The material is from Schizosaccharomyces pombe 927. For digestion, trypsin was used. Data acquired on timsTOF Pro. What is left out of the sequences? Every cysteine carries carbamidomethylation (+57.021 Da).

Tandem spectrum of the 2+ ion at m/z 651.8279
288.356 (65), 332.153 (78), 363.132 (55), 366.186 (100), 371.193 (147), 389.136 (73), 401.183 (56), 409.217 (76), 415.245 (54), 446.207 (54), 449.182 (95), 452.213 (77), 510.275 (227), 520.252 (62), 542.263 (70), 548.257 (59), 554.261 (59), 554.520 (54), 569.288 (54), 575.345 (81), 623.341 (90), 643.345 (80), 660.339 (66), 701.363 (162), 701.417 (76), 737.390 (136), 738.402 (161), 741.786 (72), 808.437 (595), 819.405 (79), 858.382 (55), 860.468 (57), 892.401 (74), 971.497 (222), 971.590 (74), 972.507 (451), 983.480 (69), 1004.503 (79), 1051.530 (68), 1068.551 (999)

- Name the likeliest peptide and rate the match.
  FSPYANITSFR, very strong

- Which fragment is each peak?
  - y9, 1068.551
- y7, 808.437
- y4, 510.275
- y8, 971.497
- y6, 737.390
- y5, 623.341
- y3, 409.217
- y9-NH3, 1051.530
- internal PYANIT, 660.339
- b5-H2O, 548.257
- internal PYAN, 446.207
- y10-H2O(2+), 569.288

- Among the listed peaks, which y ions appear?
  y3, y4, y5, y6, y7, y8 and y9.